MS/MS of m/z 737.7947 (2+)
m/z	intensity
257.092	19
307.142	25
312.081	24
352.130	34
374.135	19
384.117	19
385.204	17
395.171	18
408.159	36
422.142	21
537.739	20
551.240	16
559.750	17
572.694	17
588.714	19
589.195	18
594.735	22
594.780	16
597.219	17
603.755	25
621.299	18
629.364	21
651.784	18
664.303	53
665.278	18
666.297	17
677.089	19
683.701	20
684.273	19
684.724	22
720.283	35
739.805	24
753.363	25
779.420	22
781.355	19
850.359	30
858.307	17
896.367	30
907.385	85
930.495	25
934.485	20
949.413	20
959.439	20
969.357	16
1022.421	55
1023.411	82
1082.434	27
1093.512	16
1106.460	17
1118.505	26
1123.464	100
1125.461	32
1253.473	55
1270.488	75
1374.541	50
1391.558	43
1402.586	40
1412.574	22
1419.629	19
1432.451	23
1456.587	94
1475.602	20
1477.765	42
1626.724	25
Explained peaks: y(2) 307.142, y(5) 664.303, y(7) 850.359, y(8) 907.385, y(9) 1022.421, y(10) 1123.464, y(11) 1270.488, b(3) 352.130, y(11)-NH3 1253.473
Suggested sequence: GFM(+15.99)TN(+0.98)GADIDEC(+57.02)K (99%)
Mods: oxidation on M3, deamidation on N5 and carbamidomethylation on C12
Bonds covered: 7 of 12
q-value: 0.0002
Protein match: Fibrillin-1 (FBN1, P35555)
Species: Homo sapiens
Observed mass: 1473.575 Da
Order taken from the database: G1-F2, A7-D8, I9-E11, C12-K13

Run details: Taxon: Homo sapiens. Protease for the digest: trypsin. The measurements were made on timsTOF Pro. Fragment peaks have been charge-reduced to 1+ wherever their charge could be determined.